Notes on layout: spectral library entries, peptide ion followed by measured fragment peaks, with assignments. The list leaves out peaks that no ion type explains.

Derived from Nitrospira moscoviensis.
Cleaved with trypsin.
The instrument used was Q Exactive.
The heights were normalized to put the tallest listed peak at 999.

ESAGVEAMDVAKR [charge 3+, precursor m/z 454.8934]
	102.055[971] a1
	104.053[879] imm. M
	175.118[999] y1
	189.086[277] a2
	270.107[368] b3-H2O
	286.139[251] internal-GVE
	327.128[483] b4-H2O
	374.249[389] y3
	395.712[228] y7++
	451.229[640] y8-H2O++
	460.236[387] y8++
	473.314[714] y4
	538.275[234] y10++
	588.340[914] y5
	719.376[573] y6
	790.416[742] y7
	919.453[461] y8
Confidence in the match: firm

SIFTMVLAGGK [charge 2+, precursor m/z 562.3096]
	84.081[161] imm. K-NH3
	86.097[513] imm. L/I
	104.053[95] imm. M
	120.080[740] imm. F
	129.102[174] y1-H2O
	130.086[80] y1-NH3
	173.127[999] a2
	201.122[236] b2
	221.128[70] internal-FT-CO
	231.114[81] internal-MV
	249.123[65] internal-FT
	261.154[152] y3
	332.192[160] y4
	445.275[160] y5
	544.342[78] y6
	675.375[148] y7
	776.423[156] y8
	923.487[152] y9
Confidence in the match: firm

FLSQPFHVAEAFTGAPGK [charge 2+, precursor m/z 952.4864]
	147.112[104] y1
	155.081[36] internal-PG
	186.122[82] y2-H2O
	204.134[247] y2
	216.097[95] internal-SQ
	233.164[225] a2
	261.159[234] b2
	283.175[79] y3-H2O
	301.185[999] y3
	330.178[43] b3-H2O
	372.225[86] y4
	382.185[63] internal-PFH
	429.243[61] y5
	481.253[37] internal-PFHV
	530.293[51] y6
	552.294[41] internal-PFHVA
	748.392[42] y8
	857.437[57] b7
	948.475[93] y10
	956.500[86] b8
	1047.543[72] y11
	1156.557[58] b10
	1184.609[42] y12
	1428.722[80] y14
	1603.804[59] b15
Confidence in the match: firm

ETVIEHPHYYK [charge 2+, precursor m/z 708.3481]
	110.071[857] imm. H
	129.102[999] y1-H2O
	136.075[380] imm. Y
	147.112[402] y1
	203.101[339] a2
	213.086[937] b2-H2O
	231.096[371] b2
	235.118[765] internal-HP
	301.129[396] internal-HY
	310.176[437] y2
	312.153[858] b3-H2O
	330.165[365] b3
	473.237[420] y3
	610.289[429] y4
Confidence in the match: firm

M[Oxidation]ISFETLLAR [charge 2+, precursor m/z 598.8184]
	84.045[54] imm. E-H2O
	86.097[322] imm. L/I
	102.055[66] imm. E
	120.080[334] imm. F
	129.112[41] imm. R
	158.092[51] y1-NH3
	175.118[237] y1
	187.144[56] internal-TL-CO
	197.128[92] b2-CH4SO
	201.121[49] internal-IS
	215.137[58] internal-TL
	233.131[999] a2
	246.154[78] y2
	261.126[199] b2
	284.159[57] b3-CH4SO
	348.158[43] b3
	359.239[71] y3
	472.323[56] y4
	573.365[203] y5
	702.407[167] y6
	849.467[178] y7
	936.510[736] y8
	1049.580[67] y9
Confidence in the match: firm